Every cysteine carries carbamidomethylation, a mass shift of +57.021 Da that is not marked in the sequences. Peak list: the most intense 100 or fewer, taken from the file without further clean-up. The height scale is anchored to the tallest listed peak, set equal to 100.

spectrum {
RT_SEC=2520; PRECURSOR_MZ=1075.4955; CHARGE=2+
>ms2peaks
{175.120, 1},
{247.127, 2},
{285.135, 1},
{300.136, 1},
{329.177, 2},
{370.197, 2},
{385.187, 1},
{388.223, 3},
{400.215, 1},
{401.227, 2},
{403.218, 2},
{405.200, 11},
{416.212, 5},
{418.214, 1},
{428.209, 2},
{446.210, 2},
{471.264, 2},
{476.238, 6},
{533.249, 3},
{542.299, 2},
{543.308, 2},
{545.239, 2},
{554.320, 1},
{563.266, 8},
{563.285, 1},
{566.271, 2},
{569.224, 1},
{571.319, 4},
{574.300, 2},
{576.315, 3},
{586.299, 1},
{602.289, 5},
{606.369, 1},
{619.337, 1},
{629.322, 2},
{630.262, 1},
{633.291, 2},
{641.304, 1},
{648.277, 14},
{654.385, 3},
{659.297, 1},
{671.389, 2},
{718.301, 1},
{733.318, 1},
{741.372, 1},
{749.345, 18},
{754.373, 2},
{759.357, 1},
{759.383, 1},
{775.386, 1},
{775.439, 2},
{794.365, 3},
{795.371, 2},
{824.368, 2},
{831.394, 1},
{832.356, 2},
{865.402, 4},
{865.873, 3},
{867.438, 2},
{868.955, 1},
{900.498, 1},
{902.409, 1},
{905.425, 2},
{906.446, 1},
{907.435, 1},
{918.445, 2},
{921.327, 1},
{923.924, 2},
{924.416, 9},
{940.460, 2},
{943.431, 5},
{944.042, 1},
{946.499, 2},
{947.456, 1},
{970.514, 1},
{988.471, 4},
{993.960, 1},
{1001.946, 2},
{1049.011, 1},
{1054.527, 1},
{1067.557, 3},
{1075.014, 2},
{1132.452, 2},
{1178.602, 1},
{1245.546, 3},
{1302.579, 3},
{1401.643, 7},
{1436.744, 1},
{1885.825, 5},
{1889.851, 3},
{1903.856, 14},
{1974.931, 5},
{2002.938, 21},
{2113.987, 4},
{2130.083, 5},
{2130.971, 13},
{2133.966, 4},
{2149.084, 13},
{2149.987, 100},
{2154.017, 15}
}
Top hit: FHFTDPSGNELGVWSATGVE (0.99)
Modifications: none
Chemical formula: C97H136N24O32
Monoisotopic mass: 2148.9752 Da
Error: +0.6 ppm
Matched intensity: 55%
Bond coverage: 15 of 19
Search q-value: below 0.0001
Protein: SOS-regulated glyoxalase family protein (mmcA, A0A0H3CDK1)
Protein's organism: Caulobacter vibrioides
Order not fixed by the main ion series: F3-T4, P6-S7, G8-E10
Fragment ions: 247.127 y2, 285.135 b2, 405.200 y4, 476.238 y5, 533.249 b4, 563.266 y6, 630.262 b5-H2O, 648.277 b5, 749.345 y7, 794.365 b14^2, 832.356 b7, 905.425 y9, 923.924 b17^2, 943.431 b18-H2O^2, 1001.946 y19^2, 1132.452 b10, 1245.546 b11, 1302.579 b12, 1401.643 b13, 1885.825 b18-H2O, 1903.856 b18, 1974.931 a19, 2002.938 b19, 2149.987 p

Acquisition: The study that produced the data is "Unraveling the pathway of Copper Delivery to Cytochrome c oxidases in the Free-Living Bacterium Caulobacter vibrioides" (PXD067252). Sample organism: Caulobacter vibrioides NA1000. Sample details: strain: NA1000; material: whole cells. Digested with trypsin. For these measurements the instrument was timsTOF Pro.